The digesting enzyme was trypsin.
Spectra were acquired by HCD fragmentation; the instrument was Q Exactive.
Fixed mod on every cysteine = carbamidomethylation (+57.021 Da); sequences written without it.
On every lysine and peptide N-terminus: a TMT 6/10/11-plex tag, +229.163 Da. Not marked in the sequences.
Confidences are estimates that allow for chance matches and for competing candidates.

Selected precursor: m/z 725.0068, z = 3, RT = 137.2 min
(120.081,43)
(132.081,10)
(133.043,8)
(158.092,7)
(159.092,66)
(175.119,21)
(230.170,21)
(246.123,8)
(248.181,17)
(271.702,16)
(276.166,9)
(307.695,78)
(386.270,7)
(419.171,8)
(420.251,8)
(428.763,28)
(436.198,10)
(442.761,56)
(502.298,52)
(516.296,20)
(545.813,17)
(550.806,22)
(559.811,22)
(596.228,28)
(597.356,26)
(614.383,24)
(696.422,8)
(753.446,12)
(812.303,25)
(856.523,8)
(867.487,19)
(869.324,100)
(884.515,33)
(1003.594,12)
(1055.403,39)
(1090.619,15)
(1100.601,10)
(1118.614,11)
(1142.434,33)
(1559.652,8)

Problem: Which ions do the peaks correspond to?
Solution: y1 +R 175.119; y2 +T 276.166; y3 +C 436.198; y4 +C 596.228; y6 +SE 812.303; y7 +G 869.324; y8 +W 1055.403; y9 +S 1142.434; b1 +R 386.270; b3 +LD 614.383; b3++ 307.695; b6 +VGN 884.515; b6++ 442.761; b7++ +F 516.296; b8 +S 1118.614; b8++ 559.811; y1-NH3 158.092; y3-NH3 419.171; b3-NH3 597.356; b4-NH3 696.422; b5-NH3 753.446; b6-NH3 867.487; b8-H2O 1100.601; b8-H2O++ 550.806; a6 856.523; a8 1090.619; immonium F 120.081; immonium C(cam) 133.043; immonium W 159.092; intact tag 230.170

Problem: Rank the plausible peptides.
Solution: RLDVGNFSWGSECCTR
Reliability: 0.99

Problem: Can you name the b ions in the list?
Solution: b1, b3, b6, b7 and b8.

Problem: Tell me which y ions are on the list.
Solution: y1, y2, y3, y4, y6, y7, y8 and y9.